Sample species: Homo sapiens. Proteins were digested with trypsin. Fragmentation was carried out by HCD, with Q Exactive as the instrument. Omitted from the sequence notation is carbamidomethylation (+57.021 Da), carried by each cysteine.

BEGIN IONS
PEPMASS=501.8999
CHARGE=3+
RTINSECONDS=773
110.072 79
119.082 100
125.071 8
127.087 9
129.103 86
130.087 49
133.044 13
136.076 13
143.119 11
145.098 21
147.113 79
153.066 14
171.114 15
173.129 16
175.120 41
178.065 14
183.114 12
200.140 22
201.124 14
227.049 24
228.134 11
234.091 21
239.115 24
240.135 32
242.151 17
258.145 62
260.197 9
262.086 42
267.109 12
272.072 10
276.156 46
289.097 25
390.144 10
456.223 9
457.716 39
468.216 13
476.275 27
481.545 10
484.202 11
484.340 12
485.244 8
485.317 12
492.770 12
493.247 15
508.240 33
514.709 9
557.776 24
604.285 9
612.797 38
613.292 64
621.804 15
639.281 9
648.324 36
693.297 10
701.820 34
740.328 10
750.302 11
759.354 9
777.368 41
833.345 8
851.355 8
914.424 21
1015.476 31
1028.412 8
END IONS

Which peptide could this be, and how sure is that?
TCQVTHEGDTVEK - 99%

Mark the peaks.
110.072 -> imm(H), 129.103 -> y1-H2O, 130.087 -> y1-NH3, 133.044 -> imm(C(cam)), 147.113 -> y1, 173.129 -> VT-CO internal, 183.114 -> VT-H2O internal, 200.140 -> QV-CO internal, 201.124 -> VT internal, 228.134 -> QV internal, 234.091 -> a2, 239.115 -> TH internal, 258.145 -> y2-H2O, 262.086 -> b2, 267.109 -> HE internal, 276.156 -> y2, 289.097 -> CQ internal, 390.144 -> b3, 457.716 -> y8++, 468.216 -> y12+++, 476.275 -> y4, 508.240 -> y9++, 514.709 -> b9++, 557.776 -> y10++, 612.797 -> y11-H2O++, 613.292 -> y11-NH3++, 621.804 -> y11++, 648.324 -> y6, 693.297 -> y12-NH3++, 701.820 -> y12++, 759.354 -> y7-H2O, 777.368 -> y7, 914.424 -> y8, 1015.476 -> y9, 1028.412 -> b9